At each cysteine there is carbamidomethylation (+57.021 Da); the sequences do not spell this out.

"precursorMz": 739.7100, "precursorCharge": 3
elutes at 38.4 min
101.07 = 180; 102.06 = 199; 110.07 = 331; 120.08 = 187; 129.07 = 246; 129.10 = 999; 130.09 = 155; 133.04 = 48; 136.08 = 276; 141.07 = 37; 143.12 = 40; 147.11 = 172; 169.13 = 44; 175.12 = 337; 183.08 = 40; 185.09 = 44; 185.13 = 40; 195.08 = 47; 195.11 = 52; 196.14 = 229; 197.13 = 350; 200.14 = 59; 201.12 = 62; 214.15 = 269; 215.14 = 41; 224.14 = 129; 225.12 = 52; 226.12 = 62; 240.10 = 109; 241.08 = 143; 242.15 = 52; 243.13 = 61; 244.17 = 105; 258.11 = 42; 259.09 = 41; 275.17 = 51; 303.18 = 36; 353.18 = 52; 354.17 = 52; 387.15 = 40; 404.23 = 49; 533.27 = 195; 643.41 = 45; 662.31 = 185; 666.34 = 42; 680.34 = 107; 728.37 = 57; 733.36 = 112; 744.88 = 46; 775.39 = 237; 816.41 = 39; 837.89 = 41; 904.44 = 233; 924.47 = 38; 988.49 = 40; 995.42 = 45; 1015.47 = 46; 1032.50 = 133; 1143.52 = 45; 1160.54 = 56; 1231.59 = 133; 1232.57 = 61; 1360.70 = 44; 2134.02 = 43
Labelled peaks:
101.07 → a1
102.06 → immonium E
175.12 → y1
214.15 → a2
224.14 → b2-H2O
225.12 → b2-NH3
242.15 → b2
353.18 → b3-H2O
354.17 → b3-NH3
387.15 → EEQ internal
404.23 → y3
533.27 → y4
662.31 → y5
680.34 → y11++
733.36 → precursor-H2O+++
775.39 → y6
904.44 → y7
1015.47 → y8-NH3
1032.50 → y8
1143.52 → y9-NH3
1160.54 → y9
1231.59 → y10
Sequences that fit: {"QIEEQTKKAQQELEEQTR via the M+1 peak": "probable"}
PTMs: none
Chemical formula: C91H154N28O36
Monoisotopic mass: 2215.1081 Da
Explained intensity: 38%
Protein match: Moesin (MSN, P26038)
Residues: 353-370
Organism: Homo sapiens

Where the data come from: The origin of the sample is Homo sapiens. Protease for the digest: trypsin. Ions fragmented via HCD.